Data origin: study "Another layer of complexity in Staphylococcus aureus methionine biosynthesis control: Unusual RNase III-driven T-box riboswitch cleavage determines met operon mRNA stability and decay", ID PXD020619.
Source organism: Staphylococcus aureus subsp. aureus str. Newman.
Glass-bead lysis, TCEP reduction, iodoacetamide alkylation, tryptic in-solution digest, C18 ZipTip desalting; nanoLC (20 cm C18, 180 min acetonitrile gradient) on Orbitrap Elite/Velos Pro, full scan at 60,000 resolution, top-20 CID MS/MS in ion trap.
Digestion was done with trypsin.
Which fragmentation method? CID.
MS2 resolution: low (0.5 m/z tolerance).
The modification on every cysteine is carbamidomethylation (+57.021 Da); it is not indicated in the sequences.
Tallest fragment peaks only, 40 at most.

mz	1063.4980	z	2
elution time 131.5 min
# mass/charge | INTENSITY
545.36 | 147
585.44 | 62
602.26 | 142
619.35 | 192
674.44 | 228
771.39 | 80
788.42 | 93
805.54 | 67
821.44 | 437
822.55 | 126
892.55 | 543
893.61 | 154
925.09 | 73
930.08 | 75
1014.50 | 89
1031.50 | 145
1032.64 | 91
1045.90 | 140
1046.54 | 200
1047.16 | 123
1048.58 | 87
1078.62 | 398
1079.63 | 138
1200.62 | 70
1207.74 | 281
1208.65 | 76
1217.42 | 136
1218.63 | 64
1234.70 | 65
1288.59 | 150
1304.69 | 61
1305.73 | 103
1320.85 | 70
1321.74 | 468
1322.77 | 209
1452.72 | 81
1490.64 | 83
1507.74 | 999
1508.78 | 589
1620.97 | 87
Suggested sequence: YNNNIWNEWAFENYIK(+8) 0.99
Modifications: a heavy SILAC label on K16
Formula: C94[13C]6H132N22[15N]2O28
Error: +1.4 ppm
Share of listed intensity explained: 84%
Cleavages seen: 10 of 15
Source protein: Thymidylate synthase (thyA, A6QGX8)
Protein's organism: Staphylococcus aureus
Peak assignments: y4 = 545.36, y5 = 674.44, y6 = 821.44, y7 = 892.55, y8 = 1078.62, y9 = 1207.74, y10 = 1321.74, y11 = 1507.74, y12 = 1620.97, y14^2 = 925.09, b5 = 619.35, b6 = 805.54, b8 = 1048.58, b9 = 1234.70, b10 = 1305.73, b11 = 1452.72, y10-NH3 = 1304.69, b5-NH3 = 602.26, b6-NH3 = 788.42, b8-NH3 = 1031.50, b10-NH3 = 1288.59, y6 iso1 = 822.55, y7 iso1 = 893.61, b8-NH3 iso1 = 1032.64, y8 iso1 = 1079.63, y9 iso1 = 1208.65, y10 iso1 = 1322.77, y11 iso1 = 1508.78